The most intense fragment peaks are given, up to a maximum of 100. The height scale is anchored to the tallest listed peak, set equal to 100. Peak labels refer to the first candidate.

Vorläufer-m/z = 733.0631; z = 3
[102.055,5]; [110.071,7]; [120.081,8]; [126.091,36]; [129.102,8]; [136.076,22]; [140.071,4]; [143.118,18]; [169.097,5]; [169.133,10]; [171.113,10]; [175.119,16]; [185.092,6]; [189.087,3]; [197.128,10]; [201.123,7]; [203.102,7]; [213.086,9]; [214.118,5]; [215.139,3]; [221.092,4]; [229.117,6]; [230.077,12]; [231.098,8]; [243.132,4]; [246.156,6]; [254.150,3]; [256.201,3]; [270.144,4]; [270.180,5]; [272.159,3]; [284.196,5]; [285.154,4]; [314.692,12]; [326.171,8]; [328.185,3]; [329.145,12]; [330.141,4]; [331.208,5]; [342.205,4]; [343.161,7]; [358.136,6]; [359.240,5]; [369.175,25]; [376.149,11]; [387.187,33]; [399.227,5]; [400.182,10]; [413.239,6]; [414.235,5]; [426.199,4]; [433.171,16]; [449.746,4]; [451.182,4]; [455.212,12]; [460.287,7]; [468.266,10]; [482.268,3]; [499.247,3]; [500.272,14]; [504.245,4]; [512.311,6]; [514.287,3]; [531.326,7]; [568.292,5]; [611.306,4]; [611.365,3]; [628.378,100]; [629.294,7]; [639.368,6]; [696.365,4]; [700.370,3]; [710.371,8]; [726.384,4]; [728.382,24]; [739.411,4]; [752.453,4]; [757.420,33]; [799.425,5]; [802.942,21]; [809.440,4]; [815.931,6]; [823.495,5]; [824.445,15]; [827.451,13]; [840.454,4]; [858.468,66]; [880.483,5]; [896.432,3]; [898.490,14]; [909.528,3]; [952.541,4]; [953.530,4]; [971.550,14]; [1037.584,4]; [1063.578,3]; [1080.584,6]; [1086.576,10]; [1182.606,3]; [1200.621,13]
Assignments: [(102.06, "imm(E)"), (126.09, "imm(K(ac)-NH3)"), (143.12, "imm(K(ac))"), (169.10, "internal-PA"), (171.11, "internal-VA"), (175.12, "y1"), (185.09, "b3-H2O^2"), (189.09, "a2"), (197.13, "internal-LT-H2O"), (201.12, "internal-EV-CO"), (203.10, "internal-TE-CO"), (213.09, "internal-TE-H2O"), (214.12, "internal-VN"), (215.14, "internal-LT"), (229.12, "internal-EV"), (230.08, "internal-ND"), (231.10, "internal-TE"), (243.13, "internal-LE"), (246.16, "y2"), (254.15, "internal-TK[Acetyl]-H2O"), (256.20, "internal-K[Acetyl]L-CO"), (270.14, "internal-PAT"), (270.18, "internal-VVA"), (272.16, "internal-TK[Acetyl]"), (284.20, "internal-K[Acetyl]L"), (285.15, "internal-AVN"), (314.69, "y6^2"), (328.19, "internal-EVV"), (329.15, "internal-VND"), (342.21, "internal-LEV"), (343.16, "internal-NDL"), (359.24, "y3"), (369.18, "b3-H2O"), (387.19, "b3"), (399.23, "internal-EVVA"), (400.18, "internal-AVND"), (413.24, "internal-K[Acetyl]LE"), (449.75, "b8^2"), (460.29, "y4"), (500.27, "b4"), (512.31, "internal-K[Acetyl]LEV"), (514.29, "internal-TK[Acetyl]LE"), (531.33, "y5"), (611.31, "b5-H2O"), (628.38, "y6"), (710.37, "b6-H2O"), (728.38, "b6"), (739.41, "y7-H2O"), (757.42, "y7"), (809.44, "b7-H2O"), (827.45, "b7"), (840.45, "y8-H2O"), (858.47, "y8"), (880.48, "b8-H2O"), (898.49, "b8"), (971.55, "y9"), (1086.58, "y10"), (1182.61, "y11-H2O"), (1200.62, "y11")]
First choice: DTK[Acetyl]LEVVAVNDLTEPATLAR
Posterior probability: 0.99
Formula: C95H161N25O34 | Theoretical neutral mass: 2196.1638 Da | Precursor mass error: +1.7 ppm | Explained intensity: 72% | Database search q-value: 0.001 | From protein: Glyceraldehyde-3-phosphate dehydrogenase (gap2, Q93J08) | Residues: 24-43 | Neutral mass: 2196.167 Da | Residues the ladder does not order: D1-K3, E5-V6

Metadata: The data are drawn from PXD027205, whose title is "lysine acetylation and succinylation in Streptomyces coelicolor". Sample from Streptomyces coelicolor. Proteolysis was carried out with trypsin. Acquisition: HCD on Q Exactive HF-X.